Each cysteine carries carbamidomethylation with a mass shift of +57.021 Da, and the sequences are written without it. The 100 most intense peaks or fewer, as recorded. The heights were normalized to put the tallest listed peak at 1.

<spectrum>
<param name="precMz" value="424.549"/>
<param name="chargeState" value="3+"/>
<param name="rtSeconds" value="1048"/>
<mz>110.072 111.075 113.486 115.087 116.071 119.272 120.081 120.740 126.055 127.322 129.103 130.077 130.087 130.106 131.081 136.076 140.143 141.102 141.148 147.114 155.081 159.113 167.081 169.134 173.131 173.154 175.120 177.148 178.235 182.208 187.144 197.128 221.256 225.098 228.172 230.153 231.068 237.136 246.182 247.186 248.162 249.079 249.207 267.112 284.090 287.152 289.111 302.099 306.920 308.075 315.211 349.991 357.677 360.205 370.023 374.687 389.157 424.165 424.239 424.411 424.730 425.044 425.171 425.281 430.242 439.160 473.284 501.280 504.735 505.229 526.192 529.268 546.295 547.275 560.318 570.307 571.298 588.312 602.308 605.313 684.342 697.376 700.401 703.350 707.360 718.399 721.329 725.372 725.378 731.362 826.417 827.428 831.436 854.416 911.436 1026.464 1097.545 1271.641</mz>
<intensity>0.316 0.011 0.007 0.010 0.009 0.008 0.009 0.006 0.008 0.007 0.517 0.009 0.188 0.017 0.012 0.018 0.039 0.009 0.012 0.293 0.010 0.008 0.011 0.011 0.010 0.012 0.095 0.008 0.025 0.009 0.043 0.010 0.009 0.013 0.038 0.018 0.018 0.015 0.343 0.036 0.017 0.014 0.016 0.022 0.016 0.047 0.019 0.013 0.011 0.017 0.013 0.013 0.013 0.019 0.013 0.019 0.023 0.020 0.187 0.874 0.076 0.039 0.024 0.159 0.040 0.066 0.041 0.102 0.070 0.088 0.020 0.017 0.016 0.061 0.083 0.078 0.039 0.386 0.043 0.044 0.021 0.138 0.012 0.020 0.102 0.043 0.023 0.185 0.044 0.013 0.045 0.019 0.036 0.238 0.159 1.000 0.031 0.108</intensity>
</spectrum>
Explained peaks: 147.114 = y1, 246.182 = y2, 547.275 = y5, 430.242 = b4, 501.280 = b5, 588.312 = b6, 725.372 = b7, 854.416 = b8, 911.436 = b9, 1026.464 = b10, 129.103 = y1-H2O, 130.087 = y1-NH3, 228.172 = y2-H2O, 529.268 = y5-H2O, 570.307 = b6-H2O, 707.360 = b7-H2O, 504.735 = b10-H2O++, 473.284 = a5, 560.318 = a6, 697.376 = a7, 826.417 = a8, 1271.641 = precursor, 225.098 = int SH, 267.112 = int HE, 284.090 = int EGD-H2O, 302.099 = int EGD, 439.160 = int HEGD, 110.072 = immonium H, 111.075 = immonium H M+1, 130.106 = y1-H2O M+1, 247.186 = y2 M+1, 827.428 = a8 M+1
Leading candidate: RSVSASHEGDVK [99%]
Mods: none
Formula: C51H86N18O20
Calculated monoisotopic mass: 1270.6266 Da
Backbone bonds with an ion: 8 of 11
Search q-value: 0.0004
Taxon: Mus musculus
Order not fixed by the main ion series: R1-S4

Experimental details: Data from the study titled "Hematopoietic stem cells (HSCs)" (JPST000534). This one is from Mus musculus. Sample conditions: material: hematopoietic stem cells. Protein cleavage by trypsin. Measured on Orbitrap Fusion Lumos.